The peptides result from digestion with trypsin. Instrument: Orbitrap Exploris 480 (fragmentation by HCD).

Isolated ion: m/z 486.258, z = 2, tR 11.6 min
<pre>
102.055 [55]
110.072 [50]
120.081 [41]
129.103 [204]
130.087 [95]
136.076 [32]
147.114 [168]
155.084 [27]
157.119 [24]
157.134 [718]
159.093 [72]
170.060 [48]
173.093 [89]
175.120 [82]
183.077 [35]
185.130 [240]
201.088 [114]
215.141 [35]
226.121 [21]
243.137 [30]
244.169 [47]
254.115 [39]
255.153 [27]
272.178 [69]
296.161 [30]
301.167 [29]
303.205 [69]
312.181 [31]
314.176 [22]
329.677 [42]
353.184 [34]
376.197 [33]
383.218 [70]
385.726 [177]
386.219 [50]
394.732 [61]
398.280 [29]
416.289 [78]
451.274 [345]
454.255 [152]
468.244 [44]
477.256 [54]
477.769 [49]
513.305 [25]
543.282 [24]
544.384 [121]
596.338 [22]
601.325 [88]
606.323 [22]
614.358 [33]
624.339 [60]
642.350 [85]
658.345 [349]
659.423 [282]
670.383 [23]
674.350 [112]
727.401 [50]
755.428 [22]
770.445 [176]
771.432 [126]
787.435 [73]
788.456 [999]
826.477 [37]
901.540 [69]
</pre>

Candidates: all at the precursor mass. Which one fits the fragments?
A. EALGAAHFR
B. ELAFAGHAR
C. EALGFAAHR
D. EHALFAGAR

C. Matched b and y ions stand at 9 for A, 6 for B, 12 for C and 2 for D.

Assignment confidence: 0.99
Matched peaks:
175.120,y1+
312.181,y2+
383.218,y3+
454.255,y4+
601.325,y5+
301.167,y5++
658.345,y6+
329.677,y6++
771.432,y7+
386.219,y7++
201.088,b2+
314.176,b3+
183.077,b2-H2O+
296.161,b3-H2O+
353.184,b4-H2O+
102.055,a1+
173.093,a2+
477.256,precursor-H2O++
110.072,immonium H
120.081,immonium F
Probably co-isolated: ALEDKLGVK, 2+, precursor 486.79. Ions: y1+ 147.114, b2+ 185.130, y3+ 303.205, y4+ 416.289, y5+ 544.384, b6+ 670.383, b7+ 727.401, y7+ 788.456, b8+ 826.477, y8+ 901.540